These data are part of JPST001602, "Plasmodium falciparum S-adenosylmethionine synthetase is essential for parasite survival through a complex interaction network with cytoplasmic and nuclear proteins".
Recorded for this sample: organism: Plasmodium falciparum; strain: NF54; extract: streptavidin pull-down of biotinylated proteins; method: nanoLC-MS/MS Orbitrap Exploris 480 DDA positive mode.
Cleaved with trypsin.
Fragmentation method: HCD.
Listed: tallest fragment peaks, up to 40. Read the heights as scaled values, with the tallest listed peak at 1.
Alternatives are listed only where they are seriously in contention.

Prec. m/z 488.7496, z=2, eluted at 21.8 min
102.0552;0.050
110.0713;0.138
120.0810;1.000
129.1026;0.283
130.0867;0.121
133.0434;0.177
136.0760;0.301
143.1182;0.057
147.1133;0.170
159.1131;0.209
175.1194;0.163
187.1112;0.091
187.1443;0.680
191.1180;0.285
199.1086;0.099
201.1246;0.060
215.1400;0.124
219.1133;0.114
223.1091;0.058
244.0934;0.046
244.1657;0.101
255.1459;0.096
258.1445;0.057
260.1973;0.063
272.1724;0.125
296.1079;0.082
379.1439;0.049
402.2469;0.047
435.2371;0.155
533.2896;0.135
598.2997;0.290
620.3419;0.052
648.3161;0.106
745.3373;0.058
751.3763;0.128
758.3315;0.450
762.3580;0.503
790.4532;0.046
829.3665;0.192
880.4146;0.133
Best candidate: TLNDMINR
Reliability: confident
Could also be: n/a
Elemental formula: C39H69N13O14S | Theoretical neutral mass: 975.4808 Da | Explained intensity: 26% | Cleavages seen: 5 of 7 | Measured neutral mass: 975.485 Da
Assigned peaks:
ion	m/z
a(2)	187.1443
y(6)	762.3580
y(1)	175.1194
y(4)	533.2896
b(2)	215.1400
y(5)	648.3161
y(6)-NH3	745.3373
y(3)	402.2469
Another precursor seems to contribute: FAC[+57.0215]YYPR, charge 2, m/z 488.72; its peaks: b(2) 219.1133, y(2) 272.1724, b(3) 379.1439, y(3) 435.2371, y(4) 598.2997, y(5) 758.3315, y(6) 829.3665